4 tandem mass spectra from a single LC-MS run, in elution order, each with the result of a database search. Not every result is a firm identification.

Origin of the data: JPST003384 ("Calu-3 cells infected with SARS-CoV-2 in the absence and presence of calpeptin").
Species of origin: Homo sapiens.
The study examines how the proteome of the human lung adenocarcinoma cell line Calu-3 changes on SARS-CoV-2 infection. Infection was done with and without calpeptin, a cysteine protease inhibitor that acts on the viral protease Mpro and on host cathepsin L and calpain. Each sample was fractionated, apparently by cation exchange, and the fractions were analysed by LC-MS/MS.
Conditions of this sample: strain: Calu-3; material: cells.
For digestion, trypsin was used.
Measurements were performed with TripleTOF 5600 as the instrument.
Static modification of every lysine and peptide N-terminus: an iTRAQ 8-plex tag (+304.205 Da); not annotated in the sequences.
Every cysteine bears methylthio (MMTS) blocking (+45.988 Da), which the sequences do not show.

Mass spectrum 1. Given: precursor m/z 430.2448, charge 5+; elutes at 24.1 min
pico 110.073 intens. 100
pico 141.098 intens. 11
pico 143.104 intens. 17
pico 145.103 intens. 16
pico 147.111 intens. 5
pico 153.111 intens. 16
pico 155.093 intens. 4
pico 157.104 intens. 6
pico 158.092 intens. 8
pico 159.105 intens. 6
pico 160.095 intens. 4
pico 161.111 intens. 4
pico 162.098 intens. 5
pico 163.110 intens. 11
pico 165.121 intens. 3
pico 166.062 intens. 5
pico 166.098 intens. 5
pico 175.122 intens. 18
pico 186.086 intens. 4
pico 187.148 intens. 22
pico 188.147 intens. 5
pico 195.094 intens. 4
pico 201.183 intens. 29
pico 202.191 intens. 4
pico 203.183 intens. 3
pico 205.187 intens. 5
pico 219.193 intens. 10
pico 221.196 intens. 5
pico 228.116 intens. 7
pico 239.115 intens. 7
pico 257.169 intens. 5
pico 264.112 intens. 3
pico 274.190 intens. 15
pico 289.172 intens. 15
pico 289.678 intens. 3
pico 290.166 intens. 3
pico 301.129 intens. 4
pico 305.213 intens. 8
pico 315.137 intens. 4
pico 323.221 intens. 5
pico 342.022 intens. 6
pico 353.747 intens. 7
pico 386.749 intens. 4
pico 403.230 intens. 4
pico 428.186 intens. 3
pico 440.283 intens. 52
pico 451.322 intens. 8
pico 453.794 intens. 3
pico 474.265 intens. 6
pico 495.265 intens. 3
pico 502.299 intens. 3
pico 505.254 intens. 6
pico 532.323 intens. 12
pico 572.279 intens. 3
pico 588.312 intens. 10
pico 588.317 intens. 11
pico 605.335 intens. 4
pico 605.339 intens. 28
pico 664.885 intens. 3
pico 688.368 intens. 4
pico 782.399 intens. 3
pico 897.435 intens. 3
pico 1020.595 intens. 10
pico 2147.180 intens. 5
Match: YHTINGHNAEVRK
How sure: 90%
Not ruled out: n/a
Peaks accounted for:
pico 110.073 intens. 100 (Imm-H)
pico 141.098 intens. 11 (unknown)
pico 143.104 intens. 17 (unknown)
pico 145.103 intens. 16 (unknown)
pico 147.111 intens. 5 (unknown)
pico 153.111 intens. 16 (unknown)
pico 155.093 intens. 4 (unknown)
pico 157.104 intens. 6 (unknown)
pico 158.092 intens. 8 (unknown)
pico 159.105 intens. 6 (unknown)
pico 160.095 intens. 4 (unknown)
pico 161.111 intens. 4 (unknown)
pico 162.098 intens. 5 (unknown)
pico 163.110 intens. 11 (unknown)
pico 165.121 intens. 3 (unknown)
pico 166.062 intens. 5 (unknown)
pico 166.098 intens. 5 (unknown)
pico 175.122 intens. 18 (unknown)
pico 186.086 intens. 4 (unknown)
pico 187.148 intens. 22 (unknown)
pico 188.147 intens. 5 (unknown)
pico 195.094 intens. 4 (unknown)
pico 201.183 intens. 29 (unknown)
pico 202.191 intens. 4 (unknown)
pico 203.183 intens. 3 (unknown)
pico 205.187 intens. 5 (unknown)
pico 219.193 intens. 10 (unknown)
pico 221.196 intens. 5 (unknown)
pico 228.116 intens. 7 (unknown)
pico 239.115 intens. 7 (unknown)
pico 257.169 intens. 5 (unknown)
pico 264.112 intens. 3 (unknown)
pico 274.190 intens. 15 (unknown)
pico 289.172 intens. 15 (y10 5+)
pico 289.678 intens. 3 (unknown)
pico 290.166 intens. 3 (unknown)
pico 301.129 intens. 4 (unknown)
pico 305.213 intens. 8 (tag ion)
pico 315.137 intens. 4 (unknown)
pico 323.221 intens. 5 (unknown)
pico 342.022 intens. 6 (unknown)
pico 353.747 intens. 7 (y3 2+)
pico 386.749 intens. 4 (unknown)
pico 403.230 intens. 4 (unknown)
pico 428.186 intens. 3 (unknown)
pico 440.283 intens. 52 (a1)
pico 451.322 intens. 8 (y1)
pico 453.794 intens. 3 (y5 2+)
pico 474.265 intens. 6 (unknown)
pico 495.265 intens. 3 (unknown)
pico 502.299 intens. 3 (y6-NH3 2+)
pico 505.254 intens. 6 (unknown)
pico 532.323 intens. 12 (unknown)
pico 572.279 intens. 3 (unknown)
pico 588.312 intens. 10 (unknown)
pico 588.317 intens. 11 (unknown)
pico 605.335 intens. 4 (b2)
pico 605.339 intens. 28 (unknown)
pico 664.885 intens. 3 (unknown)
pico 688.368 intens. 4 (b3-H2O)
pico 782.399 intens. 3 (unknown)
pico 897.435 intens. 3 (unknown)
pico 1020.595 intens. 10 (y6)
pico 2147.180 intens. 5 (prec)

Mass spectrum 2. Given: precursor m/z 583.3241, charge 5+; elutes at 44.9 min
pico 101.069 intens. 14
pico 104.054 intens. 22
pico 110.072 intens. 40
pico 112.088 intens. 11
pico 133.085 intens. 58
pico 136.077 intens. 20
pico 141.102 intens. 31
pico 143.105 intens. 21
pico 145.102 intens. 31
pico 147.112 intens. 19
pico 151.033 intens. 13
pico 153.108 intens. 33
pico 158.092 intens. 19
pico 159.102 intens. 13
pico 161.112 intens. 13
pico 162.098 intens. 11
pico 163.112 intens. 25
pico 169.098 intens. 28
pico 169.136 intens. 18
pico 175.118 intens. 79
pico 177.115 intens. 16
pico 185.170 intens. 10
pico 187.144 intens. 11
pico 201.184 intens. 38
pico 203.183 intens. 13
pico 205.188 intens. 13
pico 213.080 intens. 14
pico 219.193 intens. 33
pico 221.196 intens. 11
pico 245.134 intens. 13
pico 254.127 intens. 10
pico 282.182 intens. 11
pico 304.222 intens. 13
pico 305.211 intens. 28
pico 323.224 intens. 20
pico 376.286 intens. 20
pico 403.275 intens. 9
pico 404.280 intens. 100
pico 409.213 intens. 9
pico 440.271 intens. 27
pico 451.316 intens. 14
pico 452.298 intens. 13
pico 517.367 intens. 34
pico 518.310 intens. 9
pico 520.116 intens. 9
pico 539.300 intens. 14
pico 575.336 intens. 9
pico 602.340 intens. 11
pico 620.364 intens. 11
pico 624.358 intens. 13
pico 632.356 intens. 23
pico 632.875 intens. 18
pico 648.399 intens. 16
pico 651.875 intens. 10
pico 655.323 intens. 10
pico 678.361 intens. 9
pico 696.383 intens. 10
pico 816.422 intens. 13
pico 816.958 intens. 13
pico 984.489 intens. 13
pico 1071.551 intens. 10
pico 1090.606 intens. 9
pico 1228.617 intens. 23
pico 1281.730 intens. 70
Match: VLMATNRPDTLDPALMRPGRLDR
How sure: 60%
Not ruled out: n/a
Peaks accounted for:
pico 101.069 intens. 14 (unknown)
pico 104.054 intens. 22 (Imm-M)
pico 110.072 intens. 40 (unknown)
pico 112.088 intens. 11 (Imm-R-NH3)
pico 133.085 intens. 58 (unknown)
pico 136.077 intens. 20 (unknown)
pico 141.102 intens. 31 (unknown)
pico 143.105 intens. 21 (unknown)
pico 145.102 intens. 31 (unknown)
pico 147.112 intens. 19 (unknown)
pico 151.033 intens. 13 (unknown)
pico 153.108 intens. 33 (unknown)
pico 158.092 intens. 19 (y1-NH3)
pico 159.102 intens. 13 (unknown)
pico 161.112 intens. 13 (unknown)
pico 162.098 intens. 11 (unknown)
pico 163.112 intens. 25 (unknown)
pico 169.098 intens. 28 (unknown)
pico 169.136 intens. 18 (unknown)
pico 175.118 intens. 79 (y1)
pico 177.115 intens. 16 (unknown)
pico 185.170 intens. 10 (unknown)
pico 187.144 intens. 11 (unknown)
pico 201.184 intens. 38 (unknown)
pico 203.183 intens. 13 (unknown)
pico 205.188 intens. 13 (unknown)
pico 213.080 intens. 14 (unknown)
pico 219.193 intens. 33 (unknown)
pico 221.196 intens. 11 (unknown)
pico 245.134 intens. 13 (unknown)
pico 254.127 intens. 10 (unknown)
pico 282.182 intens. 11 (internal-PAL)
pico 304.222 intens. 13 (unknown)
pico 305.211 intens. 28 (tag ion)
pico 323.224 intens. 20 (unknown)
pico 376.286 intens. 20 (a1)
pico 403.275 intens. 9 (unknown)
pico 404.280 intens. 100 (b1)
pico 409.213 intens. 9 (unknown)
pico 440.271 intens. 27 (unknown)
pico 451.316 intens. 14 (unknown)
pico 452.298 intens. 13 (unknown)
pico 517.367 intens. 34 (b2)
pico 518.310 intens. 9 (unknown)
pico 520.116 intens. 9 (unknown)
pico 539.300 intens. 14 (unknown)
pico 575.336 intens. 9 (unknown)
pico 602.340 intens. 11 (unknown)
pico 620.364 intens. 11 (unknown)
pico 624.358 intens. 13 (unknown)
pico 632.356 intens. 23 (y11-H2O 2+)
pico 632.875 intens. 18 (unknown)
pico 648.399 intens. 16 (b3)
pico 651.875 intens. 10 (unknown)
pico 655.323 intens. 10 (unknown)
pico 678.361 intens. 9 (unknown)
pico 696.383 intens. 10 (y6-NH3)
pico 816.422 intens. 13 (unknown)
pico 816.958 intens. 13 (unknown)
pico 984.489 intens. 13 (unknown)
pico 1071.551 intens. 10 (unknown)
pico 1090.606 intens. 9 (unknown)
pico 1228.617 intens. 23 (unknown)
pico 1281.730 intens. 70 (y11)

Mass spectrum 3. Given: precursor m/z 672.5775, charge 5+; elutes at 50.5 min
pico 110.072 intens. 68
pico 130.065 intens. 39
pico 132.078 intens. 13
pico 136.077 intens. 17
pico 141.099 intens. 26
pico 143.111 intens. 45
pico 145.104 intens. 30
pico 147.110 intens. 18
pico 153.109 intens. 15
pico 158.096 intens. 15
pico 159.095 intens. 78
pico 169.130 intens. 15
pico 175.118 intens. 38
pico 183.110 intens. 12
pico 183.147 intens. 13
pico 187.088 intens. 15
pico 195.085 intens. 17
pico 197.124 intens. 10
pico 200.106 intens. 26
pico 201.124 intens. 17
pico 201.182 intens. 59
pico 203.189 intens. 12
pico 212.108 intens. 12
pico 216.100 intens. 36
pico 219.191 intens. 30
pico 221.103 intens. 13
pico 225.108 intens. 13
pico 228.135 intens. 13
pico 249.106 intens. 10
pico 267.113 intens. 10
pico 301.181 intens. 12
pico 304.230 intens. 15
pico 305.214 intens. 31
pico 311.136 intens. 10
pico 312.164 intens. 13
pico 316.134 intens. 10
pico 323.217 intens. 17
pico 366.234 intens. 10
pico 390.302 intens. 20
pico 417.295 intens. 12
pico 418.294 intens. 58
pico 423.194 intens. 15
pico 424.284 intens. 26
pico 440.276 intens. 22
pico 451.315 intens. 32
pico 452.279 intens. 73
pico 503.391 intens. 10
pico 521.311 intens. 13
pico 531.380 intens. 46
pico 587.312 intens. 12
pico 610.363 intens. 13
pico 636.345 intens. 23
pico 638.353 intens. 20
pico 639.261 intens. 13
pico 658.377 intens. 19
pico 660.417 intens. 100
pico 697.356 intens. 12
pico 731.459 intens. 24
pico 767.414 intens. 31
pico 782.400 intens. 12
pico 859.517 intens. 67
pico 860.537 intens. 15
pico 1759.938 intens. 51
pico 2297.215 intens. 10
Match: LLEAQIATGGIIDPVHSHRVPVDVAYQR
How sure: 90%
Not ruled out: n/a
Peaks accounted for:
pico 110.072 intens. 68 (Imm-H)
pico 130.065 intens. 39 (unknown)
pico 132.078 intens. 13 (unknown)
pico 136.077 intens. 17 (Imm-Y)
pico 141.099 intens. 26 (unknown)
pico 143.111 intens. 45 (unknown)
pico 145.104 intens. 30 (unknown)
pico 147.110 intens. 18 (unknown)
pico 153.109 intens. 15 (unknown)
pico 158.096 intens. 15 (unknown)
pico 159.095 intens. 78 (unknown)
pico 169.130 intens. 15 (unknown)
pico 175.118 intens. 38 (y1)
pico 183.110 intens. 12 (unknown)
pico 183.147 intens. 13 (unknown)
pico 187.088 intens. 15 (unknown)
pico 195.085 intens. 17 (unknown)
pico 197.124 intens. 10 (unknown)
pico 200.106 intens. 26 (unknown)
pico 201.124 intens. 17 (unknown)
pico 201.182 intens. 59 (unknown)
pico 203.189 intens. 12 (unknown)
pico 212.108 intens. 12 (unknown)
pico 216.100 intens. 36 (unknown)
pico 219.191 intens. 30 (unknown)
pico 221.103 intens. 13 (unknown)
pico 225.108 intens. 13 (y3-NH3 2+)
pico 228.135 intens. 13 (internal-GGI)
pico 249.106 intens. 10 (unknown)
pico 267.113 intens. 10 (unknown)
pico 301.181 intens. 12 (unknown)
pico 304.230 intens. 15 (unknown)
pico 305.214 intens. 31 (tag ion)
pico 311.136 intens. 10 (unknown)
pico 312.164 intens. 13 (unknown)
pico 316.134 intens. 10 (unknown)
pico 323.217 intens. 17 (unknown)
pico 366.234 intens. 10 (unknown)
pico 390.302 intens. 20 (a1)
pico 417.295 intens. 12 (unknown)
pico 418.294 intens. 58 (b1)
pico 423.194 intens. 15 (unknown)
pico 424.284 intens. 26 (unknown)
pico 440.276 intens. 22 (unknown)
pico 451.315 intens. 32 (unknown)
pico 452.279 intens. 73 (unknown)
pico 503.391 intens. 10 (a2)
pico 521.311 intens. 13 (unknown)
pico 531.380 intens. 46 (b2)
pico 587.312 intens. 12 (y15 3+)
pico 610.363 intens. 13 (unknown)
pico 636.345 intens. 23 (y5)
pico 638.353 intens. 20 (unknown)
pico 639.261 intens. 13 (unknown)
pico 658.377 intens. 19 (unknown)
pico 660.417 intens. 100 (b3)
pico 697.356 intens. 12 (unknown)
pico 731.459 intens. 24 (b4)
pico 767.414 intens. 31 (unknown)
pico 782.400 intens. 12 (y13 2+)
pico 859.517 intens. 67 (b5)
pico 860.537 intens. 15 (unknown)
pico 1759.938 intens. 51 (y15)
pico 2297.215 intens. 10 (unknown)

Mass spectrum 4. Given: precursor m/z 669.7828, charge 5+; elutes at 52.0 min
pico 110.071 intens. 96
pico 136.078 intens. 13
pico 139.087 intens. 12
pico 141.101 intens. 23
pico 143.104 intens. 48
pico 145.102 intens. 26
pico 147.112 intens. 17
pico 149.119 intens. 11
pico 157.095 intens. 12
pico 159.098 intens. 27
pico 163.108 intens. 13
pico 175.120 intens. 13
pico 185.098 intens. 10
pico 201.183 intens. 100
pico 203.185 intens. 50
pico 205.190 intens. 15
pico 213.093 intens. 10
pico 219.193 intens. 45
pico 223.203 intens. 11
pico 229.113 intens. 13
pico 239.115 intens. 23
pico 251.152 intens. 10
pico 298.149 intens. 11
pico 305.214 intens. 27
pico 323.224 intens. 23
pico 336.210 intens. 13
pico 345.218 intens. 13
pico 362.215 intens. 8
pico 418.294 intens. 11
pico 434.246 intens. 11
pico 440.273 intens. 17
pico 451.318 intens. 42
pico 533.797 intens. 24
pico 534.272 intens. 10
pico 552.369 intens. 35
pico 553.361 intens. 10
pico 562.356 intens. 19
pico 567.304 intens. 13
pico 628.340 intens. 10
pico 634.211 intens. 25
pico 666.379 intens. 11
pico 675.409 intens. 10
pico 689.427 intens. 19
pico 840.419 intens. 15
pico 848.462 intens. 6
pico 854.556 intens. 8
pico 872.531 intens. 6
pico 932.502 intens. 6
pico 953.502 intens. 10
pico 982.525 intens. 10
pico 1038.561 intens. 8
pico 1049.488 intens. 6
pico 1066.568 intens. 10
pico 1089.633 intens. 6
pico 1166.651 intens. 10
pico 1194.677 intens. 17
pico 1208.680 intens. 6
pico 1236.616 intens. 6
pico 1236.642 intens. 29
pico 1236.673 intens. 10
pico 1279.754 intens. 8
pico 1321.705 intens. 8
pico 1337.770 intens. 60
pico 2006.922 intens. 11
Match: FDREVDIGIPDATGRLEILQIHTK
How sure: 90%
Not ruled out: n/a
Peaks accounted for:
pico 110.071 intens. 96 (Imm-H)
pico 136.078 intens. 13 (unknown)
pico 139.087 intens. 12 (unknown)
pico 141.101 intens. 23 (unknown)
pico 143.104 intens. 48 (unknown)
pico 145.102 intens. 26 (unknown)
pico 147.112 intens. 17 (unknown)
pico 149.119 intens. 11 (unknown)
pico 157.095 intens. 12 (unknown)
pico 159.098 intens. 27 (unknown)
pico 163.108 intens. 13 (unknown)
pico 175.120 intens. 13 (unknown)
pico 185.098 intens. 10 (unknown)
pico 201.183 intens. 100 (unknown)
pico 203.185 intens. 50 (unknown)
pico 205.190 intens. 15 (unknown)
pico 213.093 intens. 10 (unknown)
pico 219.193 intens. 45 (unknown)
pico 223.203 intens. 11 (unknown)
pico 229.113 intens. 13 (unknown)
pico 239.115 intens. 23 (unknown)
pico 251.152 intens. 10 (unknown)
pico 298.149 intens. 11 (unknown)
pico 305.214 intens. 27 (tag ion)
pico 323.224 intens. 23 (unknown)
pico 336.210 intens. 13 (y3-H2O 2+)
pico 345.218 intens. 13 (y3 2+)
pico 362.215 intens. 8 (b3 2+)
pico 418.294 intens. 11 (unknown)
pico 434.246 intens. 11 (unknown)
pico 440.273 intens. 17 (unknown)
pico 451.318 intens. 42 (y1)
pico 533.797 intens. 24 (unknown)
pico 534.272 intens. 10 (unknown)
pico 552.369 intens. 35 (y2)
pico 553.361 intens. 10 (unknown)
pico 562.356 intens. 19 (unknown)
pico 567.304 intens. 13 (b2)
pico 628.340 intens. 10 (unknown)
pico 634.211 intens. 25 (unknown)
pico 666.379 intens. 11 (prec-NH3 5+)
pico 675.409 intens. 10 (unknown)
pico 689.427 intens. 19 (y3)
pico 840.419 intens. 15 (unknown)
pico 848.462 intens. 6 (b20 3+)
pico 854.556 intens. 8 (unknown)
pico 872.531 intens. 6 (unknown)
pico 932.502 intens. 6 (unknown)
pico 953.502 intens. 10 (unknown)
pico 982.525 intens. 10 (unknown)
pico 1038.561 intens. 8 (a6)
pico 1049.488 intens. 6 (unknown)
pico 1066.568 intens. 10 (b6)
pico 1089.633 intens. 6 (unknown)
pico 1166.651 intens. 10 (unknown)
pico 1194.677 intens. 17 (unknown)
pico 1208.680 intens. 6 (unknown)
pico 1236.616 intens. 6 (unknown)
pico 1236.642 intens. 29 (b8)
pico 1236.673 intens. 10 (unknown)
pico 1279.754 intens. 8 (unknown)
pico 1321.705 intens. 8 (unknown)
pico 1337.770 intens. 60 (unknown)
pico 2006.922 intens. 11 (unknown)